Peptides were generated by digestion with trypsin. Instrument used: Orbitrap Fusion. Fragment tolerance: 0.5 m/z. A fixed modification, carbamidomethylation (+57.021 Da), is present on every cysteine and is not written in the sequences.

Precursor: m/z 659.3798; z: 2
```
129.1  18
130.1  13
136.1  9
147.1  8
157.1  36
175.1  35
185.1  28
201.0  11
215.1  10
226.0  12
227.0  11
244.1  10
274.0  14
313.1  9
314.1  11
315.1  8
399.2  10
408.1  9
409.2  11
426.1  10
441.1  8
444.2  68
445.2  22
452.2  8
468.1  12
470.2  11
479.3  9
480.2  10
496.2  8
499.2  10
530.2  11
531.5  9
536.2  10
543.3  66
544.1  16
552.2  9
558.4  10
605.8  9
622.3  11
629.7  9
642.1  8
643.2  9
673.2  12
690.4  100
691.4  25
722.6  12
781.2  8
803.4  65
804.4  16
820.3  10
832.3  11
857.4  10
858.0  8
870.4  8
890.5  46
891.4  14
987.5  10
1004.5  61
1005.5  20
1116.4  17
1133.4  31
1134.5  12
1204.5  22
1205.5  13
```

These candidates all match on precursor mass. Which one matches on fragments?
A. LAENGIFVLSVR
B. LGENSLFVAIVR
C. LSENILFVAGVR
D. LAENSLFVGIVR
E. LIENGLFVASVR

D fits best.

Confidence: 0.99
What each peak is:
690.4	y(6)
444.2	y(4)
543.3	y(5)
803.4	y(7)
1004.5	y(9)
890.5	y(8)
157.1	a(2)
175.1	y(1)
1133.4	y(10)
185.1	b(2)
691.4	y(6) M+1
1204.5	y(11)
445.2	y(4) M+1
1005.5	y(9) M+1
804.4	y(7) M+1
544.1	y(5) M+1
891.4	y(8) M+1
274.0	y(2)
1205.5	y(11) M+1
1134.5	y(10) M+1
314.1	b(3)
857.4	b(8)-NH3
987.5	y(9)-NH3